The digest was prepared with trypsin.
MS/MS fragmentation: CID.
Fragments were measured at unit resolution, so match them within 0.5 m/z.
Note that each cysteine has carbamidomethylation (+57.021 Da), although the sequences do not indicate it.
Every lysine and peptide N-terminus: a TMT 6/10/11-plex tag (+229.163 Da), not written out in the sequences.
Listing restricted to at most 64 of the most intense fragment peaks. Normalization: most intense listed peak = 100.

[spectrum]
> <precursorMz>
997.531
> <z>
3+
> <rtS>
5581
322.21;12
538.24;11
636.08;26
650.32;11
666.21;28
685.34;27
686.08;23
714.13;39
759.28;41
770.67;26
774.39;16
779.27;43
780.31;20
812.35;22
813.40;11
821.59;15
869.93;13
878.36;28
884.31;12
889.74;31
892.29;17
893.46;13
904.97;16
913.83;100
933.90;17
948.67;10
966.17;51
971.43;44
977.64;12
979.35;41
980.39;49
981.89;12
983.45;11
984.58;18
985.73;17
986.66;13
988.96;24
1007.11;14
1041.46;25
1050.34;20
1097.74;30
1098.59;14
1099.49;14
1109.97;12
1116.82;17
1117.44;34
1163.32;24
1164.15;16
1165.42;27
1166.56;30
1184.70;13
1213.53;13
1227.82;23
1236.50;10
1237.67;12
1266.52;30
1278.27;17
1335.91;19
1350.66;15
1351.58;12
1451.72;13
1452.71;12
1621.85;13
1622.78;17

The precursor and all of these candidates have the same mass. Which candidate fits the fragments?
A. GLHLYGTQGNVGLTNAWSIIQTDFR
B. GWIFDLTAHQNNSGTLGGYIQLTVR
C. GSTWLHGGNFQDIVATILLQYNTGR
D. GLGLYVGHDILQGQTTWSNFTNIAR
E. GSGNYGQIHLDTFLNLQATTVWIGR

A, GLHLYGTQGNVGLTNAWSIIQTDFR.

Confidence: almost certain, 99%
Interpreted peaks:
ion	m/z
y2	322.21
y4	538.24
b4	650.32
y5	666.21
b11++	685.34
b12++	714.13
b13++	770.67
y6	779.27
y6 13C	780.31
b15++	878.36
y7	892.29
b16++	913.83
b7	971.43
y8	979.35
b18-NH3++ or b18-H2O++	1041.46
b18++	1050.34
b19-H2O++	1097.74
b8	1099.49
b20++	1163.32
y9	1165.42
y22++	1227.82
y10	1236.50
y11	1350.66
y12	1451.72
y12 13C	1452.71
y14	1621.85
b14-H2O	1622.78